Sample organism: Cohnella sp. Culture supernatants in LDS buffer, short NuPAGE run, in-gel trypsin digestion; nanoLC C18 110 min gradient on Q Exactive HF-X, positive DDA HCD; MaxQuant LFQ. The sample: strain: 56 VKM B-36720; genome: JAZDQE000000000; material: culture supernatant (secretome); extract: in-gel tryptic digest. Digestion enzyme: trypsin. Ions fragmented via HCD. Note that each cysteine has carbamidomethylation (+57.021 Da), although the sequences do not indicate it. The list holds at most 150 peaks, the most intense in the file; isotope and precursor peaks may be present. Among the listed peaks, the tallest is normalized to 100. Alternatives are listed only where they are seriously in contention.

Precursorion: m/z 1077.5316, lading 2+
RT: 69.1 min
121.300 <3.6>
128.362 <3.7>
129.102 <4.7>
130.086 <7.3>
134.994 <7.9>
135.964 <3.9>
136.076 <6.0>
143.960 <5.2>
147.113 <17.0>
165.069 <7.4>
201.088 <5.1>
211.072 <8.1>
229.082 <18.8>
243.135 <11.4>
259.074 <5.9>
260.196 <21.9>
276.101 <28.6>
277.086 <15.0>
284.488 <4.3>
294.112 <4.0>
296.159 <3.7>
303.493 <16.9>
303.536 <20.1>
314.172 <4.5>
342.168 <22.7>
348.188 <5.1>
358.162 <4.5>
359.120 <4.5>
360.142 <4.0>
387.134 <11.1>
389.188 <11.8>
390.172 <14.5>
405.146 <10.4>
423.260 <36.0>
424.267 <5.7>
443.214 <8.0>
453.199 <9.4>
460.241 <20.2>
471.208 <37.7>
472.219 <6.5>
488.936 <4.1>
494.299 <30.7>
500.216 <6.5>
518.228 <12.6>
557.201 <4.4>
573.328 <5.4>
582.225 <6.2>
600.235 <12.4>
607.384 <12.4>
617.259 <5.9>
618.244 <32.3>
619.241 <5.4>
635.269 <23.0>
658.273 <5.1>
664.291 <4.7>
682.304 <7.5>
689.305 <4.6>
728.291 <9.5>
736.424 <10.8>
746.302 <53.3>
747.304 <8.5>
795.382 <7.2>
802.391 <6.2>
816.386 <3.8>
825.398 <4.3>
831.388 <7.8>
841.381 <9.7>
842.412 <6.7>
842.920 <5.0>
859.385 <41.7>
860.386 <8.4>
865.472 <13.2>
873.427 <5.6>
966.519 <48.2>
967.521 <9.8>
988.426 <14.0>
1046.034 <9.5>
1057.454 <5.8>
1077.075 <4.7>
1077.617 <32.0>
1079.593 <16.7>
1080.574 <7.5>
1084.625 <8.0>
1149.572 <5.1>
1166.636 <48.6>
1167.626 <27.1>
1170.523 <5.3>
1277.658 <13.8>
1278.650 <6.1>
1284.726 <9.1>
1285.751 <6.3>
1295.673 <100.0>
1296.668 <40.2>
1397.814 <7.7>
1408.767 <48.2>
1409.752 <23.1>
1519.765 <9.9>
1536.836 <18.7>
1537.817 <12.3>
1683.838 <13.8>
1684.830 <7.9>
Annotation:
- 147.113: y1
- 260.196: y2
- 423.260: y3
- 494.299: y4
- 607.384: y5
- 736.424: y6
- 865.472: y7
- 966.519: y8
- 1079.593: y9
- 1166.636: y10
- 1295.673: y11
- 1408.767: y12
- 1536.836: y13
- 1683.838: y14
- 229.082: b2
- 342.168: b3
- 471.208: b4
- 618.244: b5
- 746.302: b6
- 859.385: b7
- 988.426: b8
- 129.102: y1-H2O
- 130.086: y1-NH3
- 1277.658: y11-H2O
- 1519.765: y13-NH3
- 211.072: b2-H2O
- 453.199: b4-H2O
- 600.235: b5-H2O
- 682.304: b6-CH4SO
- 728.291: b6-H2O
- 841.381: b7-H2O
- 1057.454: b9-H2O
- 1170.523: b10-H2O
- 201.088: a2
- 314.172: a3
- 443.214: a4
- 831.388: a7
- 243.135: internal LE
- 259.074: internal EM(+15.99)-H2O
- 276.101: internal M(+15.99)Q
- 277.086: internal EM(+15.99)
- 358.162: internal DLE
- 360.142: internal TEE
- 387.134: internal EM(+15.99)Q-H2O
- 389.188: internal M(+15.99)QI
- 390.172: internal LEM(+15.99)
- 405.146: internal EM(+15.99)Q
- 518.228: internal LEM(+15.99)Q
- 136.076: immonium Y
- 424.267: y3 M+1
- 747.304: b6 M+1
- 860.386: b7 M+1
- 967.521: y8 M+1
- 1296.668: y11 M+1
- 1684.830: y14 M+1
ID: (+42.01)-ADLEM(+15.99)QIESLTEELAYLK
Confidence in the match: 75%